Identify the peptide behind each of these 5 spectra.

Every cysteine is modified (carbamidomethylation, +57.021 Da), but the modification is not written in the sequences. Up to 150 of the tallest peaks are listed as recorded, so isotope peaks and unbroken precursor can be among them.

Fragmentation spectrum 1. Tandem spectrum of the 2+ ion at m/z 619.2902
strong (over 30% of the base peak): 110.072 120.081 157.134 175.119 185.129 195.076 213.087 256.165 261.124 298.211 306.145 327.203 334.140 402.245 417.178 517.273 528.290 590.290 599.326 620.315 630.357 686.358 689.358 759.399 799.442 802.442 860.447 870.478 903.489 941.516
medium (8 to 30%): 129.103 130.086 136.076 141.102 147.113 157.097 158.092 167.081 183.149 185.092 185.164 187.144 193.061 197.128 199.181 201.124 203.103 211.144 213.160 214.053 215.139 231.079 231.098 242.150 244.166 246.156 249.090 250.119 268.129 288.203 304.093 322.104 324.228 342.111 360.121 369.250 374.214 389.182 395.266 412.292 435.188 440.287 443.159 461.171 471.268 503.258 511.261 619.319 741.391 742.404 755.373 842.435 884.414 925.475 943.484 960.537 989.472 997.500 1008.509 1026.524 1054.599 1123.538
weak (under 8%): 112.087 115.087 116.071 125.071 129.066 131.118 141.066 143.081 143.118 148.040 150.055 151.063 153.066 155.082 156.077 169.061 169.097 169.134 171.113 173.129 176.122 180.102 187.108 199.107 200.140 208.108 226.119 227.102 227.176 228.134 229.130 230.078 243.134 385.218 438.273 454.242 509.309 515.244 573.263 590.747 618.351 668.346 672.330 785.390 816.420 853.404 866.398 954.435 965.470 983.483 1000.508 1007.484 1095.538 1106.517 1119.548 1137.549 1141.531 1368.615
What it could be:
#1 [+42.0106]-STM[+15.9949]TELDNLR (near certain)
Fragment annotation:
112.087	imm. R-NH3
158.092	y1-NH3
175.119	y1
176.122	y1 M+1
203.103	a2
213.087	b2-H2O
231.098	b2
288.203	y2
360.121	b3-H2O
385.218	y3-NH3
402.245	y3
461.171	b4-H2O
517.273	y4
630.357	y5
741.391	y6-H2O
759.399	y6
842.435	y7-H2O
860.447	y7
943.484	y8-CH4SO
989.472	y8-H2O
1007.484	y8

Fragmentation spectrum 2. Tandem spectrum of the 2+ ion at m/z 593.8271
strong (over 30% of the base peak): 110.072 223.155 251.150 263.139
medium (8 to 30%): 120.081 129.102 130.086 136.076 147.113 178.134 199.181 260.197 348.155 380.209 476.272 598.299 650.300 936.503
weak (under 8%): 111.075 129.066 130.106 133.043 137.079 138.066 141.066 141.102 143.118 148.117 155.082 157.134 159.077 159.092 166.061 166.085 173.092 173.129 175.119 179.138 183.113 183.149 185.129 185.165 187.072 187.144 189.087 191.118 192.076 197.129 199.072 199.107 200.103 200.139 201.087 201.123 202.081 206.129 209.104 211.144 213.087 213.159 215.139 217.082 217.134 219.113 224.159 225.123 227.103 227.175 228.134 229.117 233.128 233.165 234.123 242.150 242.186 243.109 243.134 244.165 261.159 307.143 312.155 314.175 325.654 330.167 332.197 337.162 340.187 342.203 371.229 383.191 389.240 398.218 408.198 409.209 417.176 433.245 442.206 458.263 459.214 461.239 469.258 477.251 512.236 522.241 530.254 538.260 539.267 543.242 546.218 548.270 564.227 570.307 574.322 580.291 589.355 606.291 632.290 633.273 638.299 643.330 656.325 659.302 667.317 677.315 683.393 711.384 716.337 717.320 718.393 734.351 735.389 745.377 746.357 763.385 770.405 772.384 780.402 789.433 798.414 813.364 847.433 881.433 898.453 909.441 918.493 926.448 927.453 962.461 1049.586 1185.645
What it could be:
#1 HLFAEISELK (near certain)
Fragment annotation:
110.072	imm. H
111.075	imm. H M+1
120.081	imm. F
129.102	y1-H2O
130.086	y1-NH3
130.106	y1-H2O M+1
147.113	y1
148.117	y1 M+1
173.092	AE-CO internal
173.129	IS-CO internal
183.113	IS-H2O internal
189.087	SE-CO internal
191.118	FA-CO internal
199.072	SE-H2O internal
201.087	AE internal
201.123	IS internal
215.139	EI-CO internal
217.082	SE internal
219.113	FA internal
223.155	a2
224.159	a2 M+1
225.123	EI-H2O internal
233.165	LF-CO internal
242.186	y2-H2O
243.134	EI internal
251.150	b2
260.197	y2
261.159	LF internal
312.155	EIS-H2O internal
330.167	EIS internal
332.197	LFA internal
348.155	FAE internal
371.229	y3-H2O
380.209	b3-H2O
389.240	y3
398.218	b3
458.263	y4-H2O
461.239	LFAE internal
469.258	b4
476.272	y4
570.307	a5
580.291	b5-H2O
589.355	y5
598.299	b5
711.384	b6
718.393	y6
780.402	b7-H2O
789.433	y7
798.414	b7
909.441	b8-H2O
918.493	y8-H2O
927.453	b8
936.503	y8
1049.586	y9

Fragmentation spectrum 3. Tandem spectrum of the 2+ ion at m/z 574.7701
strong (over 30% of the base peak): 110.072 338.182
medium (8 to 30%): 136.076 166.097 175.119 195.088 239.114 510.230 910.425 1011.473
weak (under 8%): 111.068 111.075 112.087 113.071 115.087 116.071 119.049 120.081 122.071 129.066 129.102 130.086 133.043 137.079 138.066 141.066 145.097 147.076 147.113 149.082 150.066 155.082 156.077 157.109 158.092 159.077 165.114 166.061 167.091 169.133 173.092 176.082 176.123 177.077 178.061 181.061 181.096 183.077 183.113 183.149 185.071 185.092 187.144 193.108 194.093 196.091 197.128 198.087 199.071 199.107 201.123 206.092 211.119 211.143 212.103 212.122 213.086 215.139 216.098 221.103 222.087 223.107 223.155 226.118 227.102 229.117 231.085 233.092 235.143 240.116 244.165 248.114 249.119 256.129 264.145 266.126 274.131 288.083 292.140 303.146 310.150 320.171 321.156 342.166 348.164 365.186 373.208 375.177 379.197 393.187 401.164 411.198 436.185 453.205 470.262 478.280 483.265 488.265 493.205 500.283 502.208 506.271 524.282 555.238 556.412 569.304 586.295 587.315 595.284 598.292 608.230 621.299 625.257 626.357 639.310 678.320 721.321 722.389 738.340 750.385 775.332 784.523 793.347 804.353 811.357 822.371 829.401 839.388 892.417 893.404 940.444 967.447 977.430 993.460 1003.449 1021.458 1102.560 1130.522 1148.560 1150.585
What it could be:
#1 HTATLDGDYR (near certain)
Fragment annotation:
110.072	imm. H
111.075	imm. H M+1
112.087	imm. R-NH3
136.076	imm. Y
137.079	imm. Y M+1
145.097	TA-CO internal
155.082	TA-H2O internal
157.109	y1-H2O
158.092	y1-NH3
173.092	TA internal
175.119	y1
176.123	y1 M+1
187.144	TL-CO internal
197.128	TL-H2O internal
201.123	LD-CO internal
211.119	a2
212.122	a2 M+1
215.139	TL internal
221.103	b2-H2O
229.117	LD internal
239.114	b2
240.116	b2 M+1
288.083	DGD internal
292.140	b3-H2O
310.150	b3
320.171	y2-H2O
321.156	y2-NH3
338.182	y2
393.187	b4-H2O
401.164	LDGD internal
411.198	b4
436.185	y3-NH3
453.205	y3
493.205	y4-NH3
506.271	b5-H2O
510.230	y4
524.282	b5
608.230	y5-NH3
621.299	b6-H2O
625.257	y5
639.310	b6
678.320	b7-H2O
721.321	y6-NH3
738.340	y6
793.347	b8-H2O
811.357	b8
839.388	y7
892.417	y8-H2O
893.404	y8-NH3
910.425	y8
993.460	y9-H2O
1011.473	y9

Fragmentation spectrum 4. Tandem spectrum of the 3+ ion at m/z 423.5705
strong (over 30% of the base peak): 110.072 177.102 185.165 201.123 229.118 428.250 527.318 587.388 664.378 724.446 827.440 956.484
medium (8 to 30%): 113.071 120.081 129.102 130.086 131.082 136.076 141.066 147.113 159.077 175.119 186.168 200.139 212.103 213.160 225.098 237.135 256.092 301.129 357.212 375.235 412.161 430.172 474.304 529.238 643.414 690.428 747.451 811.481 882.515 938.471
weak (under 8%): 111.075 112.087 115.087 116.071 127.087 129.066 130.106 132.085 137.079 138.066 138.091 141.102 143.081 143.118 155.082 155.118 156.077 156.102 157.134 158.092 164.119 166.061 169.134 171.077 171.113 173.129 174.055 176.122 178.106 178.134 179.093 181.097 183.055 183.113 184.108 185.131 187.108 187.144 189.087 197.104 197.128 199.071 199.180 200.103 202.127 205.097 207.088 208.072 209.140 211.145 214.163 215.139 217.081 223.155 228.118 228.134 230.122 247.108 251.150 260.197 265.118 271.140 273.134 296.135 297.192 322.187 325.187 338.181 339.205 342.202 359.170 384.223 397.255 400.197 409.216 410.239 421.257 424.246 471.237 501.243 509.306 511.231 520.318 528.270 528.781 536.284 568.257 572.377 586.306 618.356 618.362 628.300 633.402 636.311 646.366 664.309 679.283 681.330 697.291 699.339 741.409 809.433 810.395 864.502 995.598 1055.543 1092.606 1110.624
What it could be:
#1 GTDLASHLVSIR (near certain)
Fragment annotation:
110.072	imm. H
111.075	imm. H M+1
112.087	imm. R-NH3
131.082	a2
132.085	a2 M+1
141.066	b2-H2O
158.092	y1-NH3
159.077	b2
175.119	y1
176.122	y1 M+1
256.092	b3-H2O
296.135	ASH internal
338.181	SHL internal
375.235	y3
474.304	y4
587.388	y5
664.309	b7-H2O
724.446	y6
811.481	y7
864.502	y8-H2O
882.515	y8
995.598	y9
1092.606	y10-H2O
1110.624	y10

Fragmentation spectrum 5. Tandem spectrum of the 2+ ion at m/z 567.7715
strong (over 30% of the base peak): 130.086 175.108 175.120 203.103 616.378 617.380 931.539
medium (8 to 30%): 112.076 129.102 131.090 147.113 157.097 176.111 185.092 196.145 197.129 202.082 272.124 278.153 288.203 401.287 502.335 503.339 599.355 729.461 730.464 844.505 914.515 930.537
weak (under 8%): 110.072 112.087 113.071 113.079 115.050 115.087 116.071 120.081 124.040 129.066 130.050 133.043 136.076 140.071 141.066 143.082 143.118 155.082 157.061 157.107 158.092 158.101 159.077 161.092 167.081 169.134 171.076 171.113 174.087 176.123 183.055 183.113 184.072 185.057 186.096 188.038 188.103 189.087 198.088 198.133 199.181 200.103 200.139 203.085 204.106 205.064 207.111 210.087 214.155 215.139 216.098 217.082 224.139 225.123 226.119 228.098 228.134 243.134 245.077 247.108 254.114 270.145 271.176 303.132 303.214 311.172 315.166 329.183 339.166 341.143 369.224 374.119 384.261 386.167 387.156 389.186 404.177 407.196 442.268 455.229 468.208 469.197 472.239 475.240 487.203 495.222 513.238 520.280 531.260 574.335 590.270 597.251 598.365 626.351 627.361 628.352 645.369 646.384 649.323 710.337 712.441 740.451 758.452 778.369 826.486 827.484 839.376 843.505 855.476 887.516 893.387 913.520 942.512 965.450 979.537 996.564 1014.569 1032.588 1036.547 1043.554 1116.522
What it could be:
#1 QIDEELEMK (near certain)
Fragment annotation:
129.102	y1-H2O
130.086	y1-NH3
131.090	y1-NH3 M+1
147.113	y1
214.155	a2
224.139	b2-H2O
225.123	b2-NH3
278.153	y2
329.183	a3
339.166	b3-H2O
389.186	y3-H2O
407.196	y3
468.208	b4-H2O
469.197	b4-NH3
520.280	y4
597.251	b5-H2O
649.323	y5
710.337	b6-H2O
778.369	y6
839.376	b7-H2O
893.387	y7

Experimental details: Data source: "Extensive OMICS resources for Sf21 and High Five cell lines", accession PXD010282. The study's record names Spodoptera frugiperda and Trichoplusia ni. Protease: trypsin. Processing: isotope clusters collapsed and converted to charge 1; other peaks left as measured.